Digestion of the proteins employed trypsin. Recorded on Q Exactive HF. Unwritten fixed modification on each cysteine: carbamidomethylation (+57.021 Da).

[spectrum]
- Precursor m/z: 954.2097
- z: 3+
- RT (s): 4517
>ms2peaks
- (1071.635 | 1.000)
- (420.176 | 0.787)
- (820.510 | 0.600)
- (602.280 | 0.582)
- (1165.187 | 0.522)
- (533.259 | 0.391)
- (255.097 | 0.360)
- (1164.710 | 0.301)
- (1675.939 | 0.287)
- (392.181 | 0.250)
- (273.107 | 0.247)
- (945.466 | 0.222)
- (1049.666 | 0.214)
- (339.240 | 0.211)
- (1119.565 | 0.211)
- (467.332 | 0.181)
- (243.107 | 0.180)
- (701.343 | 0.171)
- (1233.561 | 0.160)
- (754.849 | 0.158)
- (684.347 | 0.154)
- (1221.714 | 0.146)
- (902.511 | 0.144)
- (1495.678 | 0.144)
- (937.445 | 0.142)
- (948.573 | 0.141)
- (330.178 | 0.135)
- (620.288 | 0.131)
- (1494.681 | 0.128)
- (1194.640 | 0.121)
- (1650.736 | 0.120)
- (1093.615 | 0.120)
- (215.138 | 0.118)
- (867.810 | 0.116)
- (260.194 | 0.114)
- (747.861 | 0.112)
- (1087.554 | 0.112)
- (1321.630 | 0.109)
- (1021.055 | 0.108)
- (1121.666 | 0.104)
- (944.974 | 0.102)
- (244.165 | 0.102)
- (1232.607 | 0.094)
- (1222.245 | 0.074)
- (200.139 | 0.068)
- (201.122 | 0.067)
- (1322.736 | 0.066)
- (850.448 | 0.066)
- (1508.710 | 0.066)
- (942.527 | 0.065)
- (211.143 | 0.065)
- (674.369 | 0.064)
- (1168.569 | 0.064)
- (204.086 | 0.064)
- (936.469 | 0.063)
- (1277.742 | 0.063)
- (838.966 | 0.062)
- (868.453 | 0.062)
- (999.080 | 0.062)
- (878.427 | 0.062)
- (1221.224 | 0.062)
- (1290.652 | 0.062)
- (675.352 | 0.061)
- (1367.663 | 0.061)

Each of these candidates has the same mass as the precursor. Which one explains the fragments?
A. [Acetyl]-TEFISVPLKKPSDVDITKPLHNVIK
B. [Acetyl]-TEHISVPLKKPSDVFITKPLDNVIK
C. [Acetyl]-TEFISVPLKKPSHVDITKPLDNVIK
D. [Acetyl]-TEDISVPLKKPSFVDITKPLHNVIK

Option A, [Acetyl]-TEFISVPLKKPSDVDITKPLHNVIK.

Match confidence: 0.99
Peaks accounted for: 201.122 (int IS), 211.143 (int PL), 215.138 (int IT), 255.097 (b2-H2O+), 260.194 (y2+), 273.107 (b2+), 339.240 (int PLK), 392.181 (a3+), 420.176 (b3+), 467.332 (int PLKK), 533.259 (b4+), 602.280 (b5-H2O+), 620.288 (b5+), 701.343 (b6-H2O+), 820.510 (y7+), 902.511 (y16++), 1021.055 (b18++), 1049.666 (y9+), 1071.635 (y19++), 1194.640 (b21++), 1221.224 (y22++), 1277.742 (y11+), 1675.939 (y15+)